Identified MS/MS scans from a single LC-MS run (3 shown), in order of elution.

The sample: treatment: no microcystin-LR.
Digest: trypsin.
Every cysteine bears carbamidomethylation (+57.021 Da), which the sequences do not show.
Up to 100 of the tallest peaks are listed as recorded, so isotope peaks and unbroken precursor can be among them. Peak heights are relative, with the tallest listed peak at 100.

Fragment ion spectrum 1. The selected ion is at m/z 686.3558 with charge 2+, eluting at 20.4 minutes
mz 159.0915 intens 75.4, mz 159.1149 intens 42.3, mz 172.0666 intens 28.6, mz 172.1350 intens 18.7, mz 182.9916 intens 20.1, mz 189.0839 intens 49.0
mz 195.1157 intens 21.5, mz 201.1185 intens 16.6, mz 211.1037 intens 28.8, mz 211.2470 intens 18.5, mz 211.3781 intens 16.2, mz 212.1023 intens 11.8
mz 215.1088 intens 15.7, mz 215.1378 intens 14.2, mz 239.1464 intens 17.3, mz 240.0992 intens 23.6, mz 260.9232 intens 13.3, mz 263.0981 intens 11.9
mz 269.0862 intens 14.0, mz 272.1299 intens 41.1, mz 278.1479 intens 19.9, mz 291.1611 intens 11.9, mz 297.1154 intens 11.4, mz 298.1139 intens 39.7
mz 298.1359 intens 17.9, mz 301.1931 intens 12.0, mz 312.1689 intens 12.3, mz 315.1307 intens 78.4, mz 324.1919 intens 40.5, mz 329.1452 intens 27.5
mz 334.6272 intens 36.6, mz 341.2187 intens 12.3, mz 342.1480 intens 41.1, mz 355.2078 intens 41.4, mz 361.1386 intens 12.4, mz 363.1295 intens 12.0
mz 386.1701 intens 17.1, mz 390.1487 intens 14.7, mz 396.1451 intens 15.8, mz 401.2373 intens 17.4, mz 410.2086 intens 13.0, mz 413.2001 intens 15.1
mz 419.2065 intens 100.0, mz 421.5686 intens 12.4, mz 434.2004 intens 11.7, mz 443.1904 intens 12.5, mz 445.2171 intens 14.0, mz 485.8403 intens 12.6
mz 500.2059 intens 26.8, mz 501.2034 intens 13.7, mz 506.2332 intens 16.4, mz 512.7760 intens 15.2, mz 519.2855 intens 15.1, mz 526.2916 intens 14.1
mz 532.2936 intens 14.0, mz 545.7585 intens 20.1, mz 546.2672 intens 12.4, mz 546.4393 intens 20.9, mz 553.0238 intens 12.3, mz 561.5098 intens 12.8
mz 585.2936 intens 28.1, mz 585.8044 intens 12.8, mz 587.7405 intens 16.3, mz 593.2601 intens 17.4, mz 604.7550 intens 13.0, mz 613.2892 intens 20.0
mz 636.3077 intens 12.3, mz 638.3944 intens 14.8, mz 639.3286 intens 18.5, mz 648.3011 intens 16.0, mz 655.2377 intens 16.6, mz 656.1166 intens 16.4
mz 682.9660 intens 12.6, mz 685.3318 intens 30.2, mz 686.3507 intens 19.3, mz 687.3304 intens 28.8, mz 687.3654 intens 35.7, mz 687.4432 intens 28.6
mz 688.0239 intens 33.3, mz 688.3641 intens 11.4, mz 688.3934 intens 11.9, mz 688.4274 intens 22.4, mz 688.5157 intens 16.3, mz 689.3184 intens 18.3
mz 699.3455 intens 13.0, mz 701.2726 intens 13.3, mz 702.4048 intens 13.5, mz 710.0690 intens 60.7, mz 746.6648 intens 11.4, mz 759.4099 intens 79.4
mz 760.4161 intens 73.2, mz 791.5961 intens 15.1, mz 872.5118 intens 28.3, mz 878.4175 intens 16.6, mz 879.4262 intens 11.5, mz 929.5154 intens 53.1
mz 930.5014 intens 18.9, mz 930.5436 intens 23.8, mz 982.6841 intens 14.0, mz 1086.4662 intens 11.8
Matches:
* NAEQGIGGIIPM[Oxidation]R 0.98
Modifications: oxidation on M12
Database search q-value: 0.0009
Annotated peaks: 419.21 (y3), 532.29 (y4), 702.40 (y6), 759.41 (y7), 872.51 (y8), 929.52 (y9), 315.13 (b3), 443.19 (b4), 500.21 (b5), 613.29 (b6), 355.21 (y3-CH4SO), 638.39 (y6-CH4SO), 585.29 (y11-NH3++), 297.12 (b3-H2O), 298.11 (b3-NH3), 686.35 (precursor++), 329.15 (AEQ internal), 341.22 (IGGI internal), 386.17 (AEQG internal), 501.20 (b5 13C), 585.80 (y11-NH3++ 13C), 760.42 (y7 13C)

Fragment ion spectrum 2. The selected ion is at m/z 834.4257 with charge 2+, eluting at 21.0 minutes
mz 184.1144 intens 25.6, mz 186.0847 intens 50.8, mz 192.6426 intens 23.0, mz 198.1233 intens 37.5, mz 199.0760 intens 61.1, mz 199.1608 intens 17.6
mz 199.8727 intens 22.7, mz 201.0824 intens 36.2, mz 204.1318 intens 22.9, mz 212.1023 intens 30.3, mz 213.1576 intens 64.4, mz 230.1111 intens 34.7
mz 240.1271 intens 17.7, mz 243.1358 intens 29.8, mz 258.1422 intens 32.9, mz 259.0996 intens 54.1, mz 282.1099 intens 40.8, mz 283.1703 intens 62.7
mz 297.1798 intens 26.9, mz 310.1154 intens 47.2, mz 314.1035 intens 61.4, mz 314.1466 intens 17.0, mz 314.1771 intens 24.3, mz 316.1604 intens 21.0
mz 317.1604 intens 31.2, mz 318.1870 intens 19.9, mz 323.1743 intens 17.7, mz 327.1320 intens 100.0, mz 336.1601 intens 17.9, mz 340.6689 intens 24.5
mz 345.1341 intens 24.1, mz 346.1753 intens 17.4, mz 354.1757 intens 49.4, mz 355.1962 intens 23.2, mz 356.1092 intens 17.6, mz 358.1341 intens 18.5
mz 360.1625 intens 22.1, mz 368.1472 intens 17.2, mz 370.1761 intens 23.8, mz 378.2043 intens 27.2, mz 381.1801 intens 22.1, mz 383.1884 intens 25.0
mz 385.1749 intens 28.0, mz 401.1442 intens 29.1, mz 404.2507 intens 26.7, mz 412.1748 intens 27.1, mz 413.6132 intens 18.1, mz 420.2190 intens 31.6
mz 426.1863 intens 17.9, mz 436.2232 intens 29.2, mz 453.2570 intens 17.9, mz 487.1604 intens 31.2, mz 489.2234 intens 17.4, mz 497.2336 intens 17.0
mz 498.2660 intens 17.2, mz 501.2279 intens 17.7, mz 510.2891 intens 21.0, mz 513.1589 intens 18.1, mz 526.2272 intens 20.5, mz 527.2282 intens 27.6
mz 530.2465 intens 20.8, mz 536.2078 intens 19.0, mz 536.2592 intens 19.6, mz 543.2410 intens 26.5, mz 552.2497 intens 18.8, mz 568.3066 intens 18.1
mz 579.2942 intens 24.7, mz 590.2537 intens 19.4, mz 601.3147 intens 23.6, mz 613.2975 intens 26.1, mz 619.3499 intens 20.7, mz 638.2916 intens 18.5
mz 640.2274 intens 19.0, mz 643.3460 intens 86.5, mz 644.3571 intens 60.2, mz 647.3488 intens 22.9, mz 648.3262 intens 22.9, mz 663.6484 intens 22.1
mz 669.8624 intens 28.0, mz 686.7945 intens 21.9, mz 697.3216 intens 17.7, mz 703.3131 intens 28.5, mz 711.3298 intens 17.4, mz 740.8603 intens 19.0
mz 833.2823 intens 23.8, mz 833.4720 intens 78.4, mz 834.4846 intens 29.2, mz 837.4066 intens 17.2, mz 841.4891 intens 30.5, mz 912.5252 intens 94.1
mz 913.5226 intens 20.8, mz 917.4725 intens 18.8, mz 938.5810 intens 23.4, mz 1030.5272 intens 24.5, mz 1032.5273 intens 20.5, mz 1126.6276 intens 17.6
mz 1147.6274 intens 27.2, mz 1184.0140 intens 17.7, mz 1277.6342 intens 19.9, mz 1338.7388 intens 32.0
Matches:
* GICPNDVAVVPISGNR 0.90
Modifications: only the fixed ones
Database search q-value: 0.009
Annotated peaks: 346.18 (y3), 643.35 (y6), 841.49 (y8), 912.53 (y9), 1126.63 (y11), 740.86 (y14-NH3++), 640.23 (b6-NH3), 644.36 (y6 13C), 913.52 (y9 13C)

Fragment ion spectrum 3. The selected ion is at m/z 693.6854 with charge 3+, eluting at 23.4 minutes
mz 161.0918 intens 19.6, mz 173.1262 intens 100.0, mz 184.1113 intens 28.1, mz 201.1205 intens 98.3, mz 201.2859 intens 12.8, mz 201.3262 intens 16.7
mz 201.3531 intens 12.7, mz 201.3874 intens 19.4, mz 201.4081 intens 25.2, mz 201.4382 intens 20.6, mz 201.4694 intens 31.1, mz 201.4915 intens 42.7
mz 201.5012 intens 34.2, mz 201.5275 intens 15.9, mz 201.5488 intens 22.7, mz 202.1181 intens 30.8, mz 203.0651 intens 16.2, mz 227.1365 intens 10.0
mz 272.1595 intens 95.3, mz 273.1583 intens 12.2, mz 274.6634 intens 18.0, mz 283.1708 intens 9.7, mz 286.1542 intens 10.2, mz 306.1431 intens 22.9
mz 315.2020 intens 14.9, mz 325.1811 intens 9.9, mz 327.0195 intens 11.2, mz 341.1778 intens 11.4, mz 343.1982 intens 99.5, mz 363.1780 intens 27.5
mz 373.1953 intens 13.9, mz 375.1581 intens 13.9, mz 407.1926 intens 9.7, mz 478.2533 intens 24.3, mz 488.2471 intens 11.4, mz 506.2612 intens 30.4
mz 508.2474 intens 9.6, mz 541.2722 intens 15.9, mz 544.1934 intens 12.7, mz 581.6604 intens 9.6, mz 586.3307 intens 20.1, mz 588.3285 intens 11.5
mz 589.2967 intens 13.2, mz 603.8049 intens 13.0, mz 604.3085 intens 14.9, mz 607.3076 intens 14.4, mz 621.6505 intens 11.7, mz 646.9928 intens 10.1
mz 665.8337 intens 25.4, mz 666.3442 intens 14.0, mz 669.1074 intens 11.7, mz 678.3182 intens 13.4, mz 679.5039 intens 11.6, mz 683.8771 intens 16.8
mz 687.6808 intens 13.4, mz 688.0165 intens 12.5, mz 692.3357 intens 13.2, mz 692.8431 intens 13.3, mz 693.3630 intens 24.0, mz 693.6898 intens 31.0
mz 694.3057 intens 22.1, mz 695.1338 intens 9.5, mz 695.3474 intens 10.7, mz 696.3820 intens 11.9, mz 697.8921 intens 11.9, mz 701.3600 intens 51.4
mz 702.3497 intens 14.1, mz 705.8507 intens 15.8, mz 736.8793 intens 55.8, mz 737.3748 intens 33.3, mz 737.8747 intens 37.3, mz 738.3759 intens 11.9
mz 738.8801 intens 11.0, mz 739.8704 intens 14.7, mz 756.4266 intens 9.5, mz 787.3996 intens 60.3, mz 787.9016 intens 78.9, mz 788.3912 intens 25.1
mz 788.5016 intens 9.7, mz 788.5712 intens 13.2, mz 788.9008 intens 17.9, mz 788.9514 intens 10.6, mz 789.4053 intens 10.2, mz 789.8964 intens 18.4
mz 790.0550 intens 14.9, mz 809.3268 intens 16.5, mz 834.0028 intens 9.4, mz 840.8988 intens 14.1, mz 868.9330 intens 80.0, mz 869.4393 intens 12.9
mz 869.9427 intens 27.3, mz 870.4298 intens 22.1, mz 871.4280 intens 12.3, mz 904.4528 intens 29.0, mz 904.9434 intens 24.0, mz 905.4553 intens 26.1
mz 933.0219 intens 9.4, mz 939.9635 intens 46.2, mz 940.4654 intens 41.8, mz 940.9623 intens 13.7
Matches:
* SLAAYTAACQASGAAVKPWR 0.90
Modifications: only the fixed ones
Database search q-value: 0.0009
Annotated peaks: 586.33 (y4), 665.83 (y12++), 701.36 (y13++), 736.88 (y14++), 787.40 (y15++), 868.93 (y16++), 904.45 (y17++), 939.96 (y18++), 201.12 (b2), 272.16 (b3), 343.20 (b4), 506.26 (b5), 607.31 (b6), 325.18 (b4-H2O), 488.25 (b5-H2O), 589.30 (b6-H2O), 173.13 (a2), 315.20 (a4), 687.68 (precursor-H2O+++), 693.69 (precursor+++), 306.14 (AAY internal), 407.19 (AAYT internal), 273.16 (b3 13C), 666.34 (y12++ 13C), 688.02 (precursor-H2O+++ 13C), 737.37 (y14++ 13C), 737.87 (y14++ 13C2), 738.38 (y14++ 13C3), 787.90 (y15++ 13C), 788.39 (y15++ 13C2), 788.90 (y15++ 13C3), 869.44 (y16++ 13C), 904.94 (y17++ 13C), 905.46 (y17++ 13C2), 940.47 (y18++ 13C), 940.96 (y18++ 13C2)